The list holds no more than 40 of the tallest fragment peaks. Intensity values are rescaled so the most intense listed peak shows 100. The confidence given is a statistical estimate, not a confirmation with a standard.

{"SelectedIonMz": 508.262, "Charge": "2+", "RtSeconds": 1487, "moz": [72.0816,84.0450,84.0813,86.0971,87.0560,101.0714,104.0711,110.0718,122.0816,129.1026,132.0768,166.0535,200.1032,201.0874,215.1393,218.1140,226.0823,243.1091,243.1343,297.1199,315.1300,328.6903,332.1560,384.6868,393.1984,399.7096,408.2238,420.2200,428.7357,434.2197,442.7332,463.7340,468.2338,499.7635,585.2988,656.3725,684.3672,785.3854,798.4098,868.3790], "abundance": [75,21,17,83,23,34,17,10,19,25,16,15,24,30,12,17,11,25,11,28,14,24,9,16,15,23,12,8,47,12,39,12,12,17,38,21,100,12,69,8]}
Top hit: IERDAVNQA (confidence 99%)
Formula: C41H70N14O16; Matched intensity: 63%; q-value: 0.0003; From protein: Modulator of apoptosis 1 (MOAP1, Q96BY2); Location: 285-293; Species: Homo sapiens
Explained peaks:
72.0816: Imm-V
84.0450: Imm-E-H2O
86.0971: Imm-L/I
87.0560: Imm-N
101.0714: Imm-Q
200.1032: y2-H2O
201.0874: y2-NH3
215.1393: a2
218.1140: y2
243.1091: int NQ
243.1343: b2
315.1300: y3-NH3
332.1560: y3
399.7096: b7(2+)
463.7340: b8(2+)
585.2988: b5
656.3725: a6
684.3672: b6
798.4098: b7

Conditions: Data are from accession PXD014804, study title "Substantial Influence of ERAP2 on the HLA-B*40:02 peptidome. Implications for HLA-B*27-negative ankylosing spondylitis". Taxonomy: Homo sapiens. Recorded for this sample: strain: HMy2.C1R transfected with HLA-B*40:02; material: B lymphoblastoid cells; extract: HLA class I-bound peptides (W6/32 immunoaffinity, acid elution). Enzyme field: none; sample not digested. Setup: Q Exactive, HCD.